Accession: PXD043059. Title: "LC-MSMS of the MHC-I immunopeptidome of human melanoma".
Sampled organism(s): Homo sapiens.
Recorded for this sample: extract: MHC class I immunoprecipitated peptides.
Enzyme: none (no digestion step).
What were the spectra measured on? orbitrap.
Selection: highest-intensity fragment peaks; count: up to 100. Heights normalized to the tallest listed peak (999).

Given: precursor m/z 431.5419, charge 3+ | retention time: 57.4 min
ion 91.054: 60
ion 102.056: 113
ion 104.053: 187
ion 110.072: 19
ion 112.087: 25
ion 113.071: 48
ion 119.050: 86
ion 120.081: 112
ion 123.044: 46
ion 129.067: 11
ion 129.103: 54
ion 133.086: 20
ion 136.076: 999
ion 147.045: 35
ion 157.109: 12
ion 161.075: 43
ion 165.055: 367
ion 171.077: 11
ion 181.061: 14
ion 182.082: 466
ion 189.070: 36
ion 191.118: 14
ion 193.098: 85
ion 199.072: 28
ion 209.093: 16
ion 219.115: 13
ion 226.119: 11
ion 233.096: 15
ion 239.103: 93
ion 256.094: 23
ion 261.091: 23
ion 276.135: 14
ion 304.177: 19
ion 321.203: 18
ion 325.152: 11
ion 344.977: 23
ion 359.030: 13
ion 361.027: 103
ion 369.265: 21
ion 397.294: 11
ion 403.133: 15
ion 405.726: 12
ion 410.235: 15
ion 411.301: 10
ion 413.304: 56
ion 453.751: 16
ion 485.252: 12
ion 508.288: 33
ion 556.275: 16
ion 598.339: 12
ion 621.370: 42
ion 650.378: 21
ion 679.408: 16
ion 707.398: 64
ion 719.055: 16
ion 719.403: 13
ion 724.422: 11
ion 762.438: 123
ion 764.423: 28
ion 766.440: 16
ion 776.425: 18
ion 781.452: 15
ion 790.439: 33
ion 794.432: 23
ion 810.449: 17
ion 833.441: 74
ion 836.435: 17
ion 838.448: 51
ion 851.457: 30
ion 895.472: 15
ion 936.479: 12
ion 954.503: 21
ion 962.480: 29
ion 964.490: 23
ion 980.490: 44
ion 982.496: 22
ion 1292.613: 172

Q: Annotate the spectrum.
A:
102.056: immonium E
104.053: immonium M
112.087: immonium R-NH3
120.081: immonium F
129.067: int. AG
136.076: immonium Y
161.075: int. GM-CO
182.082: y1
189.070: int. GM
191.118: int. FA-CO
219.115: int. FA
233.096: int. ME-CO
239.103: y2
261.091: int. ME
276.135: int. FAG
304.177: b2
556.275: b10^2
650.378: b5
679.408: a6
707.398: b6
810.449: a7
838.448: b7
1292.613: p

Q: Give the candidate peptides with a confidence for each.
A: RFKFAGMESGY [99%]

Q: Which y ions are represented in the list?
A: y1 and y2.

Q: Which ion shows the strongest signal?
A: Assignment for m/z 136.076: immonium Y, i.e. the immonium ion of tyrosine.

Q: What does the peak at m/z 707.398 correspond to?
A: m/z 707.398 is b6: the first 6 residues (RFKFAG), charge 1+.

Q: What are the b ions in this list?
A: b2, b5, b6, b7 and b10.